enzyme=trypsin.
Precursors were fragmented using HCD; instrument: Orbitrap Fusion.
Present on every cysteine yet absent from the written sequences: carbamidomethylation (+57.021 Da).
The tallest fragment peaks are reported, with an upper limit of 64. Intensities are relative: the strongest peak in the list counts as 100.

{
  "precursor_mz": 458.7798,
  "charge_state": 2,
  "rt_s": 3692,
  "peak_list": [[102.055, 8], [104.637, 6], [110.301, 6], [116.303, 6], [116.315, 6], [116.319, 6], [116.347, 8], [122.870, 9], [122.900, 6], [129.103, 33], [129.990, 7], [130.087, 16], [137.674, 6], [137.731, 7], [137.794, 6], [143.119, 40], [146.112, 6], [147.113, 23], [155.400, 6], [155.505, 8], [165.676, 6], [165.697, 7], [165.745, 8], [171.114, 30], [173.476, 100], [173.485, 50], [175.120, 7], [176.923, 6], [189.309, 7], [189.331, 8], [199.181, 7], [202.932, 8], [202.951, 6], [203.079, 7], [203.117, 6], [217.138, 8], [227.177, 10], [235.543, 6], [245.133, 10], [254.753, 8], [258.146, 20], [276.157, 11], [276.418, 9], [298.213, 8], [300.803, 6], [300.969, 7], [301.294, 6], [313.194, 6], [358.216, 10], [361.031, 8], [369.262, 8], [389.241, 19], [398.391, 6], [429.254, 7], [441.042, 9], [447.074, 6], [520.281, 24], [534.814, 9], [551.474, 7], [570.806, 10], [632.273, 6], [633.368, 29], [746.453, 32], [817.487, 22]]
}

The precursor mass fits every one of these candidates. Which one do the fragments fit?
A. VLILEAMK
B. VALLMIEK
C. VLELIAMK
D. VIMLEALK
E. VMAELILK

Answer: B
Match counts for b and y ions: 2 for A, 8 for B, 2 for C, 2 for D and 2 for E.

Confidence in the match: 0.99
Fragment matches: 102.06 E immonium, 129.10 y1-18, 130.09 y1-17, 143.12 a2, 147.11 y1, 171.11 b2, 258.15 y2-18, 276.16 y2, 298.21 internal-ALL, 358.22 internal-LLM, 389.24 y3, 429.25 internal-ALLM, 520.28 y4, 633.37 y5, 746.45 y6, 817.49 y7